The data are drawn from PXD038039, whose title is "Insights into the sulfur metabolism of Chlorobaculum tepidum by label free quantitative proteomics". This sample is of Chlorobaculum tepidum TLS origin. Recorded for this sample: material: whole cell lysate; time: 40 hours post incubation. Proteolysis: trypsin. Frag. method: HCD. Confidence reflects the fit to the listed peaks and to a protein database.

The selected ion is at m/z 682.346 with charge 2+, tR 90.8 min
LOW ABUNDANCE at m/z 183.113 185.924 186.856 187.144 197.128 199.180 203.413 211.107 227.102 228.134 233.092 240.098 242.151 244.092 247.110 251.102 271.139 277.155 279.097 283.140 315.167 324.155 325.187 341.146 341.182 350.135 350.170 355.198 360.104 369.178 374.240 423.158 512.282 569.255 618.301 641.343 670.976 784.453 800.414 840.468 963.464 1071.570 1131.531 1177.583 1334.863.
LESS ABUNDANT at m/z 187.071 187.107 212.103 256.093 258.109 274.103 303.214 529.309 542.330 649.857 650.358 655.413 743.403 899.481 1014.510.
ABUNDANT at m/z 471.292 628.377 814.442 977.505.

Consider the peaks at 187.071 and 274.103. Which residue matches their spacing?
The step is 87.032; serine (S) has residue mass 87.032 and matches it.

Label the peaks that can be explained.
b(2) at 187.071 | b(3)-H2O at 256.093 | b(3) at 274.103 | y(2) at 303.214 | int. YAD at 350.135 | int. PEK at 355.198 | b(4)-H2O at 369.178 | y(4)-NH3 at 512.282 | y(4) at 529.309 | y(5) at 628.377 | y(6) at 743.403 | y(7) at 814.442 | y(8) at 977.505

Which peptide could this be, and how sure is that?
1. GESLYADVPEKR | high

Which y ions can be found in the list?
y2, y4, y5, y6, y7 and y8.

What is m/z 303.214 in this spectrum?
m/z 303.214 represents y(2), namely the last 2 residues (KR), charge 1+.

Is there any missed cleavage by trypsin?
The chain stayed uncut after K11, which makes 1.